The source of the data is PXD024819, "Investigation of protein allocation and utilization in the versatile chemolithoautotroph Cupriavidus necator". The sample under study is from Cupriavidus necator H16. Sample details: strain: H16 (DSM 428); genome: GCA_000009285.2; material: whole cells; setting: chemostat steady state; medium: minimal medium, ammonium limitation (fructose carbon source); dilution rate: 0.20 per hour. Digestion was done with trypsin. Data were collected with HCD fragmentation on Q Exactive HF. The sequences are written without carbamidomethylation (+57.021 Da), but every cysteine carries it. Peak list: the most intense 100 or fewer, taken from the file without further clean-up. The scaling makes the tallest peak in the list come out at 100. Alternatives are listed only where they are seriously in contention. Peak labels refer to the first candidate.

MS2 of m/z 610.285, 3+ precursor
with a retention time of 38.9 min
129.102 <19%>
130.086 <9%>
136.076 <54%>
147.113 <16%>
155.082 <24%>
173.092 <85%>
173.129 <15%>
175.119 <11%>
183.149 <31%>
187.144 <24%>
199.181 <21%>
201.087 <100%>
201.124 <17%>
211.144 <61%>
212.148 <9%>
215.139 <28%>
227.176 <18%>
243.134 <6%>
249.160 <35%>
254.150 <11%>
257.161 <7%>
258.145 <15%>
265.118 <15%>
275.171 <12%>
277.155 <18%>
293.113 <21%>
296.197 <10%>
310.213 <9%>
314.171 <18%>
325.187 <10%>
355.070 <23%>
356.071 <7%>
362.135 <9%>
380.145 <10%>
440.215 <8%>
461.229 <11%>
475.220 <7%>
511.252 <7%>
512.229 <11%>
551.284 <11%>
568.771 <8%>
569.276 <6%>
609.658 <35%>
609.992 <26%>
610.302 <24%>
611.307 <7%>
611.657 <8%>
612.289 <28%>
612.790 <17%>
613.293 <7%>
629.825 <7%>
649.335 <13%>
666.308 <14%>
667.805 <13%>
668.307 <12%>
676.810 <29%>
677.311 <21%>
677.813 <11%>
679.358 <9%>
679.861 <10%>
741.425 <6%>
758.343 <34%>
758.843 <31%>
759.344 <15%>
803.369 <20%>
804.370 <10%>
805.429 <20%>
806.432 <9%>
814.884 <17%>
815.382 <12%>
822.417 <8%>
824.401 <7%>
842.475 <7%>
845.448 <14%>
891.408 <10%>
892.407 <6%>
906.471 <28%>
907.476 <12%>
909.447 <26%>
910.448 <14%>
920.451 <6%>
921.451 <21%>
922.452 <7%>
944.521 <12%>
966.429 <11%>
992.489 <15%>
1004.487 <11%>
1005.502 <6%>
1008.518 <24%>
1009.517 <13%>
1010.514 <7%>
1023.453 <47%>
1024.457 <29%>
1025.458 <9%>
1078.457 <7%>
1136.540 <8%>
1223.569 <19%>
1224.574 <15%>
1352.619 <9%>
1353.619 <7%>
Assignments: 129.102 = y1-H2O, 130.086 = y1-NH3, 136.076 = Imm-Y, 147.113 = y1, 173.092 = a2, 173.129 = SI-CO internal, 201.087 = b2, 201.124 = SI internal, 215.139 = EL-CO internal, 243.134 = EL internal, 249.160 = LY-CO internal, 257.161 = y2-H2O, 258.145 = y2-NH3, 265.118 = YE-CO internal, 275.171 = y2, 277.155 = LY internal, 293.113 = YE internal, 314.171 = b3, 362.135 = YES-H2O internal, 380.145 = YES internal, 512.229 = y8^2+, 551.284 = y4, 568.771 = y9^2+, 569.276 = y9^2+ isotope, 612.289 = y10^2+, 612.790 = y10^2+ isotope, 613.293 = y10^2+ 2nd isotope, 666.308 = y5, 667.805 = y11-H2O^2+, 668.307 = y11-H2O^2+ isotope, 676.810 = y11^2+, 677.311 = y11^2+ isotope, 677.813 = y11^2+ 2nd isotope, 758.343 = y12^2+, 758.843 = y12^2+ isotope, 759.344 = y12^2+ 2nd isotope, 803.369 = y6, 804.370 = y6 isotope, 814.884 = y13^2+, 815.382 = y13^2+ isotope, 966.429 = y7, 1023.453 = y8, 1024.457 = y8 isotope, 1025.458 = y8 2nd isotope, 1136.540 = y9, 1223.569 = y10, 1224.574 = y10 isotope, 1352.619 = y11, 1353.619 = y11 isotope
Putative peptide: AELYESIGYHDFEQK
Estimated confidence: near certain, 99%
Other contenders: none close
Molecular formula: C83H117N19O28; Theoretical neutral mass: 1827.8315 Da; Intensity explained: 57%; Bonds covered: 12 of 14; Protein match: 2-methylisocitrate lyase (prpB, Q937P0); Location: 277-291; Residues the ladder does not order: A1-E2, F12-E13